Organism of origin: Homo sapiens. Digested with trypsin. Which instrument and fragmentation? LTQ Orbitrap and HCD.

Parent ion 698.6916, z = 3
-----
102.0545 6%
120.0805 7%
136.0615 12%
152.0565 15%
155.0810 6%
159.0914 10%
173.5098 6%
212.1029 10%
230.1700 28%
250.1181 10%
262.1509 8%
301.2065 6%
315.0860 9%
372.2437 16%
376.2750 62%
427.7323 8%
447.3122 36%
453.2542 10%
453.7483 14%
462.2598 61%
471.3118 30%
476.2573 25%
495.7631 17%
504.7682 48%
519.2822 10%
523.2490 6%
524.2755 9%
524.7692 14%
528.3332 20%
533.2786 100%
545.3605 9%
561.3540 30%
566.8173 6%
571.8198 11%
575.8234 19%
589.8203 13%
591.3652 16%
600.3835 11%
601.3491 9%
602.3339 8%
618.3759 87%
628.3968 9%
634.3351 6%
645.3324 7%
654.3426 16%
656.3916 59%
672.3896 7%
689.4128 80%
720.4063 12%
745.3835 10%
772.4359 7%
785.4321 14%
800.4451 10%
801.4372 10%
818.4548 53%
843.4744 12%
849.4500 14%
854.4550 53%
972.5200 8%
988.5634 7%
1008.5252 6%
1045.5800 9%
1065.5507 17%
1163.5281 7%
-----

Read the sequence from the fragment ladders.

Precursor m/z = 698.6916, charge = 3+, neutral mass = 2093.053 Da.

Beginning at water plus a proton (19.018), read the y ions from the C-terminus:
y1 376.2750: +357.2572 = K(+229.16)
y2 447.3122: +71.0372 = A
y3 561.3540: +114.0418 = N
y4 618.3759: +57.0219 = G
y5 689.4128: +71.0369 = A
y6 818.4548: +129.0420 = E
y8 988.5634: +170.1086 = a gap that may be A + V, or G + L/I (this step gives no order)
y9 1045.5800: +57.0166 = G
Step from the final y ion to the whole peptide (MH+): 1048.48 = an open gap

Reading from the N-terminal end, the b series starts at a proton (1.007):
b1 301.2065: +300.1992 = A with the terminal +229.16
b2 372.2437: +71.0372 = A
b3 471.3118: +99.0681 = V
b4 528.3332: +57.0214 = G
b5 656.3916: +128.0584 = Q
b6 785.4321: +129.0405 = E
b? 1163.5281: +378.0960 = an open gap

Across the two ladders, b 785.4321 to the complement of y 1045.5800: 264.06 = an open gap
Across the two ladders, b 1163.5281 to the complement of y 988.5634: 57.02 = G
Across the two ladders, b 1163.5281 to the complement of y 818.4548: 113.08 = L/I

That gives [TMT6plex]-AAVGQE<264.06>GGLEAGNAK[TMT6plex]; these steps do not settle the rest. Each L may be isoleucine.

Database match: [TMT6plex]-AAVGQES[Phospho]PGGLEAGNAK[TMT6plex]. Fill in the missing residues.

Gap 264.06 -> S[Phospho]P (264.051)
Peptide mass: 2093.056 Da (calculated).

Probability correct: 99%
Peak identities: 618.3759 y4; 689.4128 y5; 376.2750 y1; 656.3916 b5; 854.4550 b7-H3PO4; 818.4548 y6; 447.3122 y2; 471.3118 b3; 561.3540 y3; 230.1700 tag ion; 528.3332 b4; 1065.5507 b10-H3PO4; 372.2437 b2; 785.4321 b6; 571.8198 y10²⁺; 212.1029 internal-PGG; 800.4451 y6-H2O; 628.3968 a5; 1045.5800 y9; 601.3491 y4-NH3; 672.3896 y5-NH3; 988.5634 y8; 1163.5281 b10; 301.2065 b1; 155.0810 internal-PG; 102.0545 immonium E; 1008.5252 b9-H3PO4